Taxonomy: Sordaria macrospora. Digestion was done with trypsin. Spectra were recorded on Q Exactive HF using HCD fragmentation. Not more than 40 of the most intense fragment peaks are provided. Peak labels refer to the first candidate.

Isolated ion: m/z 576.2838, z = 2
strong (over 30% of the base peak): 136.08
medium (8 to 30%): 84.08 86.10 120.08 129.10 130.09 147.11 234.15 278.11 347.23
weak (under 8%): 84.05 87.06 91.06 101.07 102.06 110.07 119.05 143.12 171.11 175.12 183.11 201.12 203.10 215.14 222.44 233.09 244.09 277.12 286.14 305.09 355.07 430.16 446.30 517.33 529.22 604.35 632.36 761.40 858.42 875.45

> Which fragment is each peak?
m/z 147.11: y1
m/z 234.15: y2
m/z 347.23: y3
m/z 446.30: y4
m/z 517.33: y5
m/z 632.36: y6
m/z 761.40: y7
m/z 875.45: y8
m/z 277.12: b2
m/z 129.10: y1-H2O
m/z 130.09: y1-NH3
m/z 858.42: y8-NH3
m/z 143.12: int(AV-CO)
m/z 171.11: int(AV)
m/z 183.11: int(LS-H2O)
m/z 201.12: int(LS)
m/z 244.09: int(NE)
m/z 278.11: int(YN)
m/z 286.14: int(DAV)
m/z 430.16: int(NEDA)
m/z 84.05: immonium E-H2O
m/z 84.08: immonium K-NH3
m/z 86.10: immonium L/I
m/z 87.06: immonium N
m/z 102.06: immonium E
m/z 136.08: immonium Y

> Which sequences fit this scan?
(ac)-AYNEDAVLSK - 99%

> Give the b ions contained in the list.
b2.